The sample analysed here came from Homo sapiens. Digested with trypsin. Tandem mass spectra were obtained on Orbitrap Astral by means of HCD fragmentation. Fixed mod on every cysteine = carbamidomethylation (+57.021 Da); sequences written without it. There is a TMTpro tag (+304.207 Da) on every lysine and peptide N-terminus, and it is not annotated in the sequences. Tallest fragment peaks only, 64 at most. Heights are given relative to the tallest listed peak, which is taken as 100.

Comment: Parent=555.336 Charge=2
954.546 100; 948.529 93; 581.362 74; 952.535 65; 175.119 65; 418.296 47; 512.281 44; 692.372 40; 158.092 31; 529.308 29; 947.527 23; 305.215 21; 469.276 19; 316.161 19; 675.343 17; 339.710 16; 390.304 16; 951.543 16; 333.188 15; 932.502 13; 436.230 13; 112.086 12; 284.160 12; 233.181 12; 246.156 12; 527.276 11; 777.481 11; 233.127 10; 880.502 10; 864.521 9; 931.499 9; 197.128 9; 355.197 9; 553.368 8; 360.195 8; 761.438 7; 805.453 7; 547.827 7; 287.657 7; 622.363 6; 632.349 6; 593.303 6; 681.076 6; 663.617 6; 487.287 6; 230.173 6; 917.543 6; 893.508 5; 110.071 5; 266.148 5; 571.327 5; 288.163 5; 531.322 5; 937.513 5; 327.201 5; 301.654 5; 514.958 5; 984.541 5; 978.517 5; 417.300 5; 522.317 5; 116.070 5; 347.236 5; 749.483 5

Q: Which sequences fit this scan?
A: LYPVSAR (strong, 95%)

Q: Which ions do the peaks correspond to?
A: b_2 581.362, y_1 175.119, b_1 418.296, y_5-NH3 512.281, y_6 692.372, y_1-NH3 158.092, y_5 529.308, cleaved tag 305.215, y_3-NH3 316.161, y_6-NH3 675.343, a_1 390.304, y_3 333.188, Imm-R-NH3 112.086, internal-PVS 284.160, y_2 246.156, b_4 777.481, b_5 864.521, internal-PV 197.128, internal-PVSA 355.197, a_2 553.368, b_6-H2O 917.543, internal-PVS-H2O 266.148, a_4 749.483

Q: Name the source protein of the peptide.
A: V-type proton ATPase subunit S1 (ATP6AP1, Q15904), residues 331 to 337.